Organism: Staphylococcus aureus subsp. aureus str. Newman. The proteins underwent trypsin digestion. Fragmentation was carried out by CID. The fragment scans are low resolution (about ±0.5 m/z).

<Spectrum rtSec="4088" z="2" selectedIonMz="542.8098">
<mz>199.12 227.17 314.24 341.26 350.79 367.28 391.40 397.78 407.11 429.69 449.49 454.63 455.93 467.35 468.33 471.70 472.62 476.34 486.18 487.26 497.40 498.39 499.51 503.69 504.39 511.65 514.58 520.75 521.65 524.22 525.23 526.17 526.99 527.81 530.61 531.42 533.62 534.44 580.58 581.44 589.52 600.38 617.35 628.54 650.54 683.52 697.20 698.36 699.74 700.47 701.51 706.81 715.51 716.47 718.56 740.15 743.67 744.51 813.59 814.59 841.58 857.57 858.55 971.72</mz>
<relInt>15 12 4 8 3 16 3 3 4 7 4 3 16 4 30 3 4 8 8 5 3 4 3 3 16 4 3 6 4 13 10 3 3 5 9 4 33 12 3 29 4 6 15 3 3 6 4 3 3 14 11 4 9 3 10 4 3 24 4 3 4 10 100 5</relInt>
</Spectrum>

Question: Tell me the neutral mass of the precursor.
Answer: It comes to 1083.605 Da, via (m/z − 1.00728) × 2.

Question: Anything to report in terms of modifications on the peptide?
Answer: Yes, modified as follows: a heavy SILAC label on K9.

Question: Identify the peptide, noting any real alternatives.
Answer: LLNYITPDK[+8.0142] (confidence 99%)

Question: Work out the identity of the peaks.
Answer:
367.28 → y3 +PDK[+8.0142]
468.33 → y4 +T
581.44 → y5 +I
744.51 → y6 +Y
858.55 → y7 +N
971.72 → y8 +L
227.17 → b2 +LL
341.26 → b3 +N
504.39 → b4 +Y
617.35 → b5 +I
718.56 → b6 +T
841.58 → y7-NH3
600.38 → b5-NH3
700.47 → b6-H2O
199.12 → a2
476.34 → a4
533.62 → parent-H2O++

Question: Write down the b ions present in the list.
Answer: b2, b3, b4, b5 and b6.

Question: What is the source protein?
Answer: FeS assembly ATPase SufC (sufC, A0A0H3K7Q2), residues 208 to 216.

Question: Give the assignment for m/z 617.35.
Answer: m/z 617.35 corresponds to b5, i.e. the first 5 residues (LLNYI), charge 1+.